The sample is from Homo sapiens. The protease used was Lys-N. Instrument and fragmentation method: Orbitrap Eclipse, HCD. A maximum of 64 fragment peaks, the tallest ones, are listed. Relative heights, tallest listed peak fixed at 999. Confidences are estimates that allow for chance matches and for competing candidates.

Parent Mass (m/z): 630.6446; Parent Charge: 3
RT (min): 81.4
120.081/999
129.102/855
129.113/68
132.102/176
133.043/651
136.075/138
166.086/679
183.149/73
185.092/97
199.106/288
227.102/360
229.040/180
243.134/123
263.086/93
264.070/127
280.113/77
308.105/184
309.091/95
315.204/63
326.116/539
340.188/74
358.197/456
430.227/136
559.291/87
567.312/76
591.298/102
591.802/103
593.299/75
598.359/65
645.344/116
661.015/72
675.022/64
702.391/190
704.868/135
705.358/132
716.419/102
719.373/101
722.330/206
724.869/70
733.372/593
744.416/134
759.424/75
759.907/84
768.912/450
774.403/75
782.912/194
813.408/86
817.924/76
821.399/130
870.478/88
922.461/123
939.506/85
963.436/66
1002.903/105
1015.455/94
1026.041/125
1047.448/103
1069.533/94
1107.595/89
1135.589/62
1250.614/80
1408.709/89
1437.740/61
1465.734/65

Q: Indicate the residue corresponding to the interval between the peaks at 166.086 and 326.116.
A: The residue matching the gap of 160.030 is cysteine (C) with carbamidomethylation, residue mass 160.031.

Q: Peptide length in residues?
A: It contains 16 residues.

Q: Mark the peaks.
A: 166.086 -> y1 +F; 326.116 -> y2 +C(+57.02); 922.461 -> y8; 1069.533 -> y9 +F; 315.204 -> b3 +KSV; 430.227 -> b4 +D; 593.299 -> b5 +Y; 722.330 -> b6 +E; 821.399 -> b7 +V; 591.298 -> b10++ +FGR; 1408.709 -> b12 +VQ; 704.868 -> b12++; 1465.734 -> b13 +G; 733.372 -> b13++; 782.912 -> b14++ +V; 308.105 -> y2-H2O; 199.106 -> b2-NH3; 724.869 -> b13-NH3++; 774.403 -> b14-NH3++; 1437.740 -> a13; 120.081 -> Imm-F; 129.113 -> Imm-R; 133.043 -> Imm-C(cam); 136.075 -> Imm-Y; 591.802 -> b10++ isotope

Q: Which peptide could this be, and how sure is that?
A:
- KSVDYEVFGRVQGVC(+57.02)F (near certain)

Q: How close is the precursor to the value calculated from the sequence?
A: Error -1.2 ppm vs. calculated m/z 630.6453.

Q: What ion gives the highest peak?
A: m/z 120.081 = Imm-F; the immonium ion of phenylalanine.

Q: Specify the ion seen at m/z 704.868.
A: m/z 704.868 represents b12++, namely the first 12 residues (KSVDYEVFGRVQ), charge 2+.

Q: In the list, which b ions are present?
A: b3, b4, b5, b6, b7, b10, b12, b13 and b14.